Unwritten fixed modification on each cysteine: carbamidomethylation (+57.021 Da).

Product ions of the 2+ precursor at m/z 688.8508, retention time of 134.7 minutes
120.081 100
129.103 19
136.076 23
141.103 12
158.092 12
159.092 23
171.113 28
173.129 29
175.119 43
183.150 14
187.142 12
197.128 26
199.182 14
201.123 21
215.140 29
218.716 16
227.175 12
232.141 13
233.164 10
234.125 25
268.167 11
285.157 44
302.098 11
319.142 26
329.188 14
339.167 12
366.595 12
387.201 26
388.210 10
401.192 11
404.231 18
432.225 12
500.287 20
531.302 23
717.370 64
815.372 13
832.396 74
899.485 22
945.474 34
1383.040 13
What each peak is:
- 175.119: y1 +R
- 232.141: y2 +G
- 531.302: y4 +LW
- 832.396: y7 +N[Deamidated]GE
- 945.474: y8 +I
- 171.113: b2 +IG
- 285.157: b3 +N
- 432.225: b4 +F
- 158.092: y1-NH3
- 401.192: y3-NH3
- 815.372: y7-NH3
- 404.231: a4
- 302.098: internal-N[Deamidated]GE
- 319.142: internal-GNF
- 120.081: F immonium
- 159.092: W immonium
Possible identities:
1) IGNFIN[Deamidated]GELWGR: 99%
Modifications: deamidation on N6
Elemental formula: C63H93N17O18
Monoisotopic mass: 1375.6884 Da
Error: -1.0 ppm
Matched intensity: 51%
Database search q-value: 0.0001
Source protein: Phosphatidylglycerol--prolipoprotein diacylglyceryl transferase (lgt, B4F2G7)
Residues: 144-155
Taxon: Proteus mirabilis
Measured neutral mass: 1375.687 Da

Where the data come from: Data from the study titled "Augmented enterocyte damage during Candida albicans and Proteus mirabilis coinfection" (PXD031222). Species listed for the study: Candida albicans and Proteus mirabilis HI4320. Experimental condition: strain: HI4320; medium: KBM cell culture medium; treatment: none (unconditioned medium); time: 5 h. The proteins underwent trypsin digestion. The peptides were measured on Q Exactive HF.